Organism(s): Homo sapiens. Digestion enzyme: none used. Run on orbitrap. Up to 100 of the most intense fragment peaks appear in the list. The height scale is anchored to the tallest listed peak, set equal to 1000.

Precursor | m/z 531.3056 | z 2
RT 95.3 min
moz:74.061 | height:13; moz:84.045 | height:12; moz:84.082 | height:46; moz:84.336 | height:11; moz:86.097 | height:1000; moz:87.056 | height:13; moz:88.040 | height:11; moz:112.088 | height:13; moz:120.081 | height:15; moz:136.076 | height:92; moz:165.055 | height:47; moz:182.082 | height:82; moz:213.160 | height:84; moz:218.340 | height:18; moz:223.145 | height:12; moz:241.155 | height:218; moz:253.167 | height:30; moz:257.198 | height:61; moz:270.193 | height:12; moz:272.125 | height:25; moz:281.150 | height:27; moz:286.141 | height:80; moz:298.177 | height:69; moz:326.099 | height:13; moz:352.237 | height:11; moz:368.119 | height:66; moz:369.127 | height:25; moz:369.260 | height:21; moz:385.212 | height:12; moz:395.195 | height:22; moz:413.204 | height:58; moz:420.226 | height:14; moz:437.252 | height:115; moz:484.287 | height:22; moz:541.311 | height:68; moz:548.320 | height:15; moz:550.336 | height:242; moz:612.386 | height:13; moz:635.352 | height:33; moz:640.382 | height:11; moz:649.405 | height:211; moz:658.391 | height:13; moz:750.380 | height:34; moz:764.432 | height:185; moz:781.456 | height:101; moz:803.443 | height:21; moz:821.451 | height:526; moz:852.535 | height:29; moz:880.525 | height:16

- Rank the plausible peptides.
  ISPDVLRYV
Est. probability: 99%

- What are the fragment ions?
  281.150 is y2; 437.252 is y3; 550.336 is y4; 649.405 is y5; 764.432 is y6; 298.177 is b3; 413.204 is b4; 781.456 is b7; 420.226 is y3-NH3; 395.195 is b4-H2O; 385.212 is a4; 213.160 is int(VL); 270.193 is int(LR); 369.260 is int(VLR); 484.287 is int(DVLR); 86.097 is imm(L/I); 88.040 is imm(D); 112.088 is imm(R-NH3); 136.076 is imm(Y)

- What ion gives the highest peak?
  What appears at m/z 86.097 is imm(L/I), namely the immonium ion of leucine or isoleucine.

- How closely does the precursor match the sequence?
  m/z (calc) = 531.3031; error = +4.7 ppm.

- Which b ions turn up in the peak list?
  b3, b4 and b7.